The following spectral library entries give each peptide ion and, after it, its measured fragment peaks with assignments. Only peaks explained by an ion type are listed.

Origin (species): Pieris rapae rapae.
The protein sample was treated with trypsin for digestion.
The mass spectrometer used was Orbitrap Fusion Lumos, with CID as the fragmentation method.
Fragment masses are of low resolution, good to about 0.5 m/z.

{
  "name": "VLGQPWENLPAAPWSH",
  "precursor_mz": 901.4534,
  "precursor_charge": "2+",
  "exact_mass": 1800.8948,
  "peak_list": [[398.17, 18, "b4"], [526.22, 46, "y4"], [527.11, 16, "y4 isotope"], [597.26, 13, "y5"], [702.77, 29, "y12++"], [765.27, 100, "y7"], [766.38, 38, "y7 isotope"], [851.99, 17, "y15++"], [1020.42, 19, "b9-NH3"], [1037.51, 45, "b9"], [1038.37, 23, "b9 isotope"], [1259.50, 11, "b12-NH3"], [1276.67, 66, "b12"], [1277.75, 17, "b12 isotope"], [1404.58, 96, "y12"], [1405.58, 63, "y12 isotope"]]
}
Confidence in the match: near certain

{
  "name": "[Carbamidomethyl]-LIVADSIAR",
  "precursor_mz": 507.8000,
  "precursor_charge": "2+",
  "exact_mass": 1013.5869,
  "peak_list": [[256.15, 54, "a2"], [284.12, 38, "b2"], [383.17, 16, "b3"], [384.24, 5, "b3 isotope"], [454.37, 8, "b4"], [561.13, 10, "y5"], [569.24, 4, "b5"], [632.25, 21, "y6"], [633.20, 8, "y6 isotope"], [731.30, 100, "y7"], [732.26, 39, "y7 isotope"]]
}
Confidence in the match: very likely

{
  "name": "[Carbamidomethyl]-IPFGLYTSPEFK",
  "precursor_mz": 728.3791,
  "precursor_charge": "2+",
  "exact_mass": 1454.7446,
  "peak_list": [[268.13, 5, "b2"], [294.14, 5, "y2"], [415.14, 9, "b3"], [472.21, 5, "b4"], [520.18, 18, "y4"], [585.25, 13, "b5"], [607.19, 14, "y5"], [643.37, 100, "y11++"], [708.29, 24, "y6"], [709.29, 7, "y6 isotope"], [719.25, 5, "prec-H2O++"], [748.24, 9, "b6"], [871.32, 29, "y7"], [872.32, 8, "y7 isotope"], [918.30, 3, "b8-H2O"], [936.46, 4, "b8"], [984.42, 4, "y8"], [1041.44, 19, "y9"], [1042.31, 9, "y9 isotope"], [1188.45, 35, "y10"], [1189.48, 17, "y10 isotope"], [1285.49, 30, "y11"], [1286.48, 22, "y11 isotope"]]
}
Confidence in the match: very likely